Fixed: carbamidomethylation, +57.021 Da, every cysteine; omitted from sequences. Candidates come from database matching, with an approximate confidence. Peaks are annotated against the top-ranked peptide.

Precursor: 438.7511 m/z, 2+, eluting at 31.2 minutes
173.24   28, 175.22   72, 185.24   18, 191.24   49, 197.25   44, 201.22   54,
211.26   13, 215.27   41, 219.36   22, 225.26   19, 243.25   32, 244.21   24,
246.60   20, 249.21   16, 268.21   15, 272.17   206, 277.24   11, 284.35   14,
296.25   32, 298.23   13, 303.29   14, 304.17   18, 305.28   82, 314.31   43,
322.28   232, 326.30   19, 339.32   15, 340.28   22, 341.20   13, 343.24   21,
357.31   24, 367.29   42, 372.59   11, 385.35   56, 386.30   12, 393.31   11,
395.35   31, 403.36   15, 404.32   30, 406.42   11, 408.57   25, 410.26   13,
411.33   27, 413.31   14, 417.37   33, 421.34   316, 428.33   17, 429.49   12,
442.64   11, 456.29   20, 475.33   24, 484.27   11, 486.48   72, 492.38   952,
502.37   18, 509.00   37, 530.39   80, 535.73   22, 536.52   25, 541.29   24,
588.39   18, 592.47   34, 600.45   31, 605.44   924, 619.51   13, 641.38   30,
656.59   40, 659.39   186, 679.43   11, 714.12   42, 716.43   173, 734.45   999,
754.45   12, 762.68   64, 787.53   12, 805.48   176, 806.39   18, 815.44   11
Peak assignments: y1 175.22, y2 322.28, y3 421.34, y4 492.38, y5 605.44, y6 734.45, y7 805.48, b3 272.17, b4 385.35, y2-NH3 305.28, y3-NH3 404.32, y4-NH3 475.33, y6-H2O 716.43, b4-H2O 367.29, a4 357.31, b4 13C 386.30, y7 13C 806.39
Best match: AAELAVFR
Confidence: confident, 99%
Other candidates: none
Elemental formula: C40H65N11O11
Precursor error: +1.3 ppm
Share of listed intensity explained: 72%
Bond coverage: 7 of 7
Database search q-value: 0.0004
Neutral mass: 875.488 Da

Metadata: Sample conditions: run type: fraction series; organism: Candidatus Nanohaloarchaeum antarcticus with Halorubrum lacusprofundi (enrichment co-culture); material: cells (whole cell protein extract); extract: SDS-PAGE gel slice, in-gel trypsin digest; fraction: gel slice below 52 kDa. Digestion was done with trypsin. The mass spectrometer used for acquisition was Orbitrap Fusion Lumos. Fragment masses are of low resolution, good to about 0.5 m/z.